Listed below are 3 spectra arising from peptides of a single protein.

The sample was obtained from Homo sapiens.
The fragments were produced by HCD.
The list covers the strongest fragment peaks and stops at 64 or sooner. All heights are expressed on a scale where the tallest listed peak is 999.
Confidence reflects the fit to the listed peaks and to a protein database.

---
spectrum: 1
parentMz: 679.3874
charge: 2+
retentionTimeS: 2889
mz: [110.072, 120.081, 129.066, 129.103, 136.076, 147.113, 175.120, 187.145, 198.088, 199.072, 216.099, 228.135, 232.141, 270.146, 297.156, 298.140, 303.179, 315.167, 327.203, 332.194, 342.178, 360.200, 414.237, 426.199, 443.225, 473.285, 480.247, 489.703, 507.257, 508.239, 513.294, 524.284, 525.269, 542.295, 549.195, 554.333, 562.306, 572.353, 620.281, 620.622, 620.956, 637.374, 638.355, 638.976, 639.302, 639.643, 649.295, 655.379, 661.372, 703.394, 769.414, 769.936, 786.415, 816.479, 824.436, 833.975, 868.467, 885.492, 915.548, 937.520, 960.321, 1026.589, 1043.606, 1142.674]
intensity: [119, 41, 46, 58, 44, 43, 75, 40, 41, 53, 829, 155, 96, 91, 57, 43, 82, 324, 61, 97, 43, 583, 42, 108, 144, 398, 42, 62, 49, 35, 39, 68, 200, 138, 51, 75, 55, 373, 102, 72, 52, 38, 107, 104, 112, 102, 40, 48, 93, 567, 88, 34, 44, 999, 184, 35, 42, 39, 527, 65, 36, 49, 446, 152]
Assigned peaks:
175.120 y1 +R
232.141 y2 +G
303.179 y3 +A
360.200 y4 +G
473.285 y5 +L
572.353 y6 +V
703.394 y7 +M
816.479 y8 +L
915.548 y9 +V
1043.606 y10 +Q
1142.674 y11 +V
216.099 b2 +TN
315.167 b3 +V
443.225 b4 +Q
542.295 b5 +V
655.379 b6 +L
786.415 b7 +M
885.492 b8 +V
1026.589 y10-NH3
198.088 b2-H2O
199.072 b2-NH3
297.156 b3-H2O
298.140 b3-NH3
426.199 b4-NH3
524.284 b5-H2O
525.269 b5-NH3
637.374 b6-H2O
638.355 b6-NH3
868.467 b8-NH3
129.066 internal GA
228.135 internal VQ
327.203 internal VQV
342.178 internal NVQ
Call: TNVQVLMVLGAGR, 99%

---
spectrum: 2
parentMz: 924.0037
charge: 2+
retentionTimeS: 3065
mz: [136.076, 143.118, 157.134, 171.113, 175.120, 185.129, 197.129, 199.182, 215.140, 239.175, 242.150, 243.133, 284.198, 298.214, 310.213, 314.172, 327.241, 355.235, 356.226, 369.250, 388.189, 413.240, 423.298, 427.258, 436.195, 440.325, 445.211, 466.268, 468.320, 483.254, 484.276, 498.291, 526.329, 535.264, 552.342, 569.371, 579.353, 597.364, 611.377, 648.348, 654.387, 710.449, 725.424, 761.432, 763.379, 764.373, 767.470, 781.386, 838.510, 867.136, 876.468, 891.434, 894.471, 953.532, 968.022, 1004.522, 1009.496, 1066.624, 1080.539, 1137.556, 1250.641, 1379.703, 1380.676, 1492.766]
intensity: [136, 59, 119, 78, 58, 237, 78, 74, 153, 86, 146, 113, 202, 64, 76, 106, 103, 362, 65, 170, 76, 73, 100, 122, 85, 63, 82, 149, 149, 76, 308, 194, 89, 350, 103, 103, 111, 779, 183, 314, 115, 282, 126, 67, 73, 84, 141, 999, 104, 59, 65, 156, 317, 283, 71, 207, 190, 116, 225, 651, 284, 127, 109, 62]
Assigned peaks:
483.254 y4
781.386 y7 +PSN
894.471 y8 +L
1009.496 y9 +D
1080.539 y10 +A
1137.556 y11 +G
1250.641 y12 +I
1492.766 y14 +LE
185.129 b2 +IA
284.198 b3 +V
355.235 b4 +A
468.320 b5 +L
597.364 b6 +E
710.449 b7 +I
767.470 b8 +G
838.510 b9 +A
953.532 b10 +D
1066.624 b11 +L
763.379 y7-H2O
876.468 y8-H2O
579.353 b6-H2O
157.134 a2
327.241 a4
440.325 a5
569.371 a6
143.118 internal AV-CO
171.113 internal AV
215.140 internal LE-CO
242.150 internal AVA
243.133 internal LE
314.172 internal ALE
413.240 internal VALE
427.258 internal ALEI
436.195 internal PSNH
535.264 internal PSNHV
648.348 internal PSNHVI
Call: IAVALEIGADLPSNHVID, 99%

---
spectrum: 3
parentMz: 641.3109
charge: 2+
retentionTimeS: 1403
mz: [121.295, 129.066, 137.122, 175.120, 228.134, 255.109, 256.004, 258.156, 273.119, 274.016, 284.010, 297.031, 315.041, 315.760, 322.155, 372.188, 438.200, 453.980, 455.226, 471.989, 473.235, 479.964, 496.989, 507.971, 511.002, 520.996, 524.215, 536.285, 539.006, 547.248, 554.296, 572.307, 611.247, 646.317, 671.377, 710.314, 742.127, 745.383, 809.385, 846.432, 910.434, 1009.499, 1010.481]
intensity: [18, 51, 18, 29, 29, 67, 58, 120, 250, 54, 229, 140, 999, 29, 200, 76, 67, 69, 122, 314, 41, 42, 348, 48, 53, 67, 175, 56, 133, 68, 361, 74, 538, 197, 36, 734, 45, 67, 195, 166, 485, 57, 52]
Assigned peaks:
175.120 y1 +R
322.155 y2 +M(ox)
524.215 y4 +SD
611.247 y5 +S
710.314 y6 +V
809.385 y7 +V
910.434 y8 +T
1009.499 y9 +V
273.119 b3 +GSQ
372.188 b4 +V
473.235 b5 +T
572.307 b6 +V
671.377 b7 +V
258.156 y2-CH4SO
547.248 y5-CH4SO
646.317 y6-CH4SO
745.383 y7-CH4SO
846.432 y8-CH4SO
255.109 b3-H2O
455.226 b5-H2O
554.296 b6-H2O
228.134 internal QV
Call: GSQVTVVSSDM(ox)R, 99%

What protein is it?
Protein arginine N-methyltransferase 5 (PRMT5, O14744).

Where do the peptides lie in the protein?
IAVALEIGADLPSNHVID (202-219), TNVQVLMVLGAGR (356-368), GSQVTVVSSDMR (410-421).

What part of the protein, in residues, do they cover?
7% coverage, from 43 of 637 residues.